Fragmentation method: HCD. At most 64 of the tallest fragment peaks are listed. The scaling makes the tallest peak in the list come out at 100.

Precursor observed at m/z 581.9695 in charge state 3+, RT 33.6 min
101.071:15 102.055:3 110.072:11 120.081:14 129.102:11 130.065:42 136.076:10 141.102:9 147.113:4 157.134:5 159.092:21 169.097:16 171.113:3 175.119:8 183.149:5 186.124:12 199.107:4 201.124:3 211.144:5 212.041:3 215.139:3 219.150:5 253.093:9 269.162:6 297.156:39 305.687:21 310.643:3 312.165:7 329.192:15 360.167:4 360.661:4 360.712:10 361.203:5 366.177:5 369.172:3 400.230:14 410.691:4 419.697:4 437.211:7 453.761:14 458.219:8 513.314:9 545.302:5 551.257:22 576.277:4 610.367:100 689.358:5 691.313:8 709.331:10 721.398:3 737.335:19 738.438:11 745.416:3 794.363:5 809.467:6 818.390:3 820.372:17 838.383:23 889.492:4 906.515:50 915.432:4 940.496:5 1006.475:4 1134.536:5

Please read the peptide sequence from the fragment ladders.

Precursor m/z 581.9695, charge 3+, neutral mass 1742.887 Da.

y series | from C-terminus | start H2O + H+ (19.018):
y1 175.119: +156.101 = R
y3 329.192: +154.073 = a gap consistent with G + P
y4 400.230: +71.038 = A
y5 513.314: +113.084 = L/I
y6 610.367: +97.053 = P
y8 809.467: +199.100 = a gap consistent with A + Q
y9 906.515: +97.048 = P
Between the last y ion and the whole peptide (MH+): 837.38 = residues not identified by this step

The b-ion series, read from the N-terminus, with a start of 1.007 (one proton):
b2 253.093: +252.086 = a gap consistent with D + H
b3 366.177: +113.084 = L/I
b4 437.211: +71.034 = A
b5 551.257: +114.046 = N
b6 737.335: +186.078 = W
b7 838.383: +101.048 = T
b9 1006.475: +168.092 = a gap consistent with A + P
b10 1134.536: +128.061 = Q

Given the precursor mass, the b ion at 1006.475 and the y ion at 809.467 break bonds that are 71.04 apart: A

Sequence with mass gaps: (252.086 Da)LANWTPAQPLA(154.073 Da)R. I and L are not distinguished.

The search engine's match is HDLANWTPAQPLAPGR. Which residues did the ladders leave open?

HD weighs 252.086, for the gap of 252.086.
PG weighs 154.074, for the gap of 154.073.
Total: 1742.885 Da calculated, 1742.887 Da from the precursor.

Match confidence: 99%
Ion assignments: [(101.071, "imm(Q)"), (110.072, "imm(H)"), (141.102, "internal PA-CO"), (159.092, "imm(W)"), (169.097, "internal PA"), (171.113, "internal TP-CO"), (175.119, "y1"), (183.149, "internal PL-CO"), (199.107, "internal TP"), (211.144, "internal PL"), (253.093, "b2"), (297.156, "internal PAQ"), (305.687, "y6^2"), (312.165, "y3-NH3"), (329.192, "y3"), (360.167, "b6-H2O^2"), (360.661, "b6-NH3^2"), (361.203, "y7-NH3^2"), (366.177, "b3"), (369.172, "b6^2"), (400.230, "y4"), (410.691, "b7-H2O^2"), (419.697, "b7^2"), (437.211, "b4"), (453.761, "y9^2"), (513.314, "y5"), (551.257, "b5"), (610.367, "y6"), (721.398, "y7-NH3"), (737.335, "b6"), (809.467, "y8"), (820.372, "b7-H2O"), (838.383, "b7"), (889.492, "y9-NH3"), (906.515, "y9"), (1006.475, "b9"), (1134.536, "b10")]